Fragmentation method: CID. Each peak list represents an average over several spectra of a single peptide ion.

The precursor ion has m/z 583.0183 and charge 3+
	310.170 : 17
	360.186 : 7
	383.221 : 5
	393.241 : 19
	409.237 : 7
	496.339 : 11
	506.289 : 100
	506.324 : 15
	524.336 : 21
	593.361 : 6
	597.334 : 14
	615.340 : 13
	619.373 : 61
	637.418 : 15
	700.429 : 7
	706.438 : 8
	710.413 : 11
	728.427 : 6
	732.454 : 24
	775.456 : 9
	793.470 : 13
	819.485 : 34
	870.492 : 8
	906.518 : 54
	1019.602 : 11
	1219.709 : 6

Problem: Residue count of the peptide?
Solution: Its length is 16 residues.

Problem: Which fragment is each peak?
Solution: y2 at 310.170; int(PVY) at 360.186; y3 at 409.237; y4 at 506.289; int(PLLSL) at 524.336; b6-H2O at 597.334; b6 at 615.340; y5 at 619.373; int(PLLSLL) at 637.418; a7 at 700.429; b7-H2O at 710.413; b7 at 728.427; y6 at 732.454; y7 at 819.485; y8 at 906.518; y9 at 1019.602; y11 at 1219.709

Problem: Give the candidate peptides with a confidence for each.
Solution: {"GFPLLSLLSSILPVYK": "very high"}

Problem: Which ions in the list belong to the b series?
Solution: b6 and b7.

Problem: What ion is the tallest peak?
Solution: The m/z 506.289 peak is y4, meaning the last 4 residues (PVYK), charge 1+.

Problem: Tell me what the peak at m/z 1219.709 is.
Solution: m/z 1219.709, ion y11, the last 11 residues (SLLSSILPVYK), charge 1+.